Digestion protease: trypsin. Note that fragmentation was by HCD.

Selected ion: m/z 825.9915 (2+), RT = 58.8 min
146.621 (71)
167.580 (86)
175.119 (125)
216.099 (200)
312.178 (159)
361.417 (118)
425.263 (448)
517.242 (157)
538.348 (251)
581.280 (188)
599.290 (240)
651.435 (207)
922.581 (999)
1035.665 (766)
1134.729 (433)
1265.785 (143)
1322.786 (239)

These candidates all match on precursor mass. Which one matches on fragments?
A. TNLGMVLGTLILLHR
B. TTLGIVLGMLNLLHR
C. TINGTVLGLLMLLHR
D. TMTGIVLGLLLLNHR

TNLGMVLGTLILLHR, option A. Matches (b and y ions) = 12 for A, 4 for B, 6 for C and 2 for D.

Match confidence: 99%
Fragment matches:
y1	175.119
y2	312.178
y3	425.263
y4	538.348
y5	651.435
y8	922.581
y9	1035.665
y10	1134.729
y11	1265.785
y12	1322.786
b2	216.099
b5	517.242
b6-17	599.290